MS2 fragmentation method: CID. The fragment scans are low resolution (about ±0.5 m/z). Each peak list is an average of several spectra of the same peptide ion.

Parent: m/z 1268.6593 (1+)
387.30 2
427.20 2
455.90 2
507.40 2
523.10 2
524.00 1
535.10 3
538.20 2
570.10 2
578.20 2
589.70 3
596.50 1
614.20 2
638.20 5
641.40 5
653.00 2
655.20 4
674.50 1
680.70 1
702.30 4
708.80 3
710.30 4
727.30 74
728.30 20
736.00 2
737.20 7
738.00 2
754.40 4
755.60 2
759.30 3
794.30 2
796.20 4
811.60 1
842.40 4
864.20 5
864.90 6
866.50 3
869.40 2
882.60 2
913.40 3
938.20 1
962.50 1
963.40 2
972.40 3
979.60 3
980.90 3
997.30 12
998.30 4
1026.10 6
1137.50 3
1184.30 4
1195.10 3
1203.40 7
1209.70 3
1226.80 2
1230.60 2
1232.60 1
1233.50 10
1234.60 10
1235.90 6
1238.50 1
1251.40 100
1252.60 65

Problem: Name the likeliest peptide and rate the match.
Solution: NQIADLVGADPR
Conf.: 99%

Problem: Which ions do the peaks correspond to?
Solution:
727.30  y7
997.30  b10
1251.40  p-NH3
728.30  y7 13C
998.30  b10 13C

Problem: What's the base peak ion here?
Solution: Peak at m/z 1251.40, assigned p-NH3: the whole peptide after loss of ammonia.

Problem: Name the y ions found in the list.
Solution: y7.

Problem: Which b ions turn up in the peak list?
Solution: b10.